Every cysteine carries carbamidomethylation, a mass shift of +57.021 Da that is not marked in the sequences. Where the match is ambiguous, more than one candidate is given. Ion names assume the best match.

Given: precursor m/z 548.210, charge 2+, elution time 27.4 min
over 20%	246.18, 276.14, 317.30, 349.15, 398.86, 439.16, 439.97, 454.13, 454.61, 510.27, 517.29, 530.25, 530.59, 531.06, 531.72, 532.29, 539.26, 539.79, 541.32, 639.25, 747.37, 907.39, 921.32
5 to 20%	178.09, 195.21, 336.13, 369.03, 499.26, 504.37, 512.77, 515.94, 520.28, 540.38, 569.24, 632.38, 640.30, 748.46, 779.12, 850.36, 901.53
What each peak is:
246.18  y2
317.30  y3
349.15  b3
454.13  y8(2+)
499.26  y5-H2O
517.29  y5
539.26  precursor-H2O(2+)
632.38  y6
747.37  y7
748.46  y7+i
779.12  b7
850.36  b8
907.39  y8
921.32  b9
Possible identities: {"GMCDDAEAAR": "very high, 99%"}
Molecular formula: C40H66N14O18S2
From protein: Uncharacterized protein (AB1Y20_000753, A0AB34K671)
Protein's organism: Prymnesium parvum
Measured neutral mass: 1094.405 Da
Residues whose order the peaks leave open: G1-M2, A6-E7

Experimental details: Species of origin: Prymnesium parvum. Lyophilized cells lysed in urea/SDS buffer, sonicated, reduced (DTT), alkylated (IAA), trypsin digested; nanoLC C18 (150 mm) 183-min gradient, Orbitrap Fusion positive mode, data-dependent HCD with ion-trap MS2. Recorded for this sample: strain: 12B1; material: lyophilized cell pellet; extract: tryptic peptides (urea/SDS lysate). Proteins were cut into peptides with trypsin. Fragmentation was carried out by CID, with Orbitrap Fusion as the instrument. MS2 resolution: low (0.5 m/z tolerance).